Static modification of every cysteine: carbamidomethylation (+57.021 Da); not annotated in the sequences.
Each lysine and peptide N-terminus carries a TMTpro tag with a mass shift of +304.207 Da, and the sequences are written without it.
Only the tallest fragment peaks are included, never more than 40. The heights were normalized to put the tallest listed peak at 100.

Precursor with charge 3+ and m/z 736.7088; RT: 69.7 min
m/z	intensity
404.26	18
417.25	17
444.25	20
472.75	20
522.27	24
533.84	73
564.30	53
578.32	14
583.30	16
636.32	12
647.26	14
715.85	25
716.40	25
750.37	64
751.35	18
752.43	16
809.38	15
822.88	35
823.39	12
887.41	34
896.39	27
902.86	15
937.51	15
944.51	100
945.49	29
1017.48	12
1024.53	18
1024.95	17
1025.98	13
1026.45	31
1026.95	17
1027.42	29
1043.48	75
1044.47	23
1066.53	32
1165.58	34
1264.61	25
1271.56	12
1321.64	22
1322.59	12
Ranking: {"VSSSSGQEVVGHWFGANR": "99%"}
Mods: only the fixed ones
Error: +0.1 ppm
Bond coverage: 12 of 17
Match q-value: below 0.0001
Taxon: Streptomyces formicae
Fragment annotation: y4 417.25, y5 564.30, y6 750.37, y7 887.41, y7(2+) 444.25, y8 944.51, y8(2+) 472.75, y9 1043.48, y9(2+) 522.27, y11 1271.56, y11(2+) 636.32, y17(2+) 902.86, b1 404.26, b3 578.32, b6 809.38, b7 937.51, b8 1066.53, b8(2+) 533.84, b9 1165.58, b9(2+) 583.30, b10 1264.61, b11 1321.64, b13(2+) 822.88, b14(2+) 896.39, b17(2+) 1017.48, y9-17 1026.45, b4-18 647.26, y6 isotope 751.35, y8 isotope 945.49, y9 isotope 1044.47, b11 isotope 1322.59

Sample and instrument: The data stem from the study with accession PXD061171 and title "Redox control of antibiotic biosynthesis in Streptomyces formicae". Organism: Streptomyces formicae. Experimental condition: material: whole-cell biomass; medium: SFM agar; time: 5 days growth. The peptides come from proteins digested with trypsin. The instrument in this experiment was Orbitrap Eclipse; ions were fragmented by CID. Fragment tolerance: 0.5 m/z.